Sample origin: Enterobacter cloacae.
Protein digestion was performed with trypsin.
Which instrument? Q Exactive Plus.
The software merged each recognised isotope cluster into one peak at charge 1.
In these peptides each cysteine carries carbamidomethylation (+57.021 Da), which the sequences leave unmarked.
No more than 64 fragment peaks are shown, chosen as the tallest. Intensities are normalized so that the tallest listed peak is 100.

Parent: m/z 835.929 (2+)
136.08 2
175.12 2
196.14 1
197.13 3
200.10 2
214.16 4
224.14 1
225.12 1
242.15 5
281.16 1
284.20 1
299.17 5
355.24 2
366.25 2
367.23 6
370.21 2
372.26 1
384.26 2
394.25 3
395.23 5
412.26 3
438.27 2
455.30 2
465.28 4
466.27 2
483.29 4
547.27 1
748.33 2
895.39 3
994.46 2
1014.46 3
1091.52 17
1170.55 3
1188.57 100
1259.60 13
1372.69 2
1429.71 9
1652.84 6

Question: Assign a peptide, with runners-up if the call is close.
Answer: QLGLAPPVFSDAQGDR
Reliability: 99%

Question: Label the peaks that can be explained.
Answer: 175.12 is y1 +R, 748.33 is y7, 895.39 is y8 +F, 994.46 is y9 +V, 1091.52 is y10 +P, 1188.57 is y11 +P, 1259.60 is y12 +A, 1372.69 is y13 +L, 1429.71 is y14 +G, 242.15 is b2 +QL, 299.17 is b3 +G, 412.26 is b4 +L, 483.29 is b5 +A, 1170.55 is y11-H2O, 224.14 is b2-H2O, 225.12 is b2-NH3, 281.16 is b3-H2O, 394.25 is b4-H2O, 395.23 is b4-NH3, 465.28 is b5-H2O, 466.27 is b5-NH3, 214.16 is a2, 384.26 is a4, 455.30 is a5, 197.13 is PV internal, 200.10 is AQ internal, 284.20 is LGL internal, 355.24 is LGLA internal

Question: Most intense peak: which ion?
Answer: m/z 1188.57 is y11: the last 11 residues (PPVFSDAQGDR), charge 1+.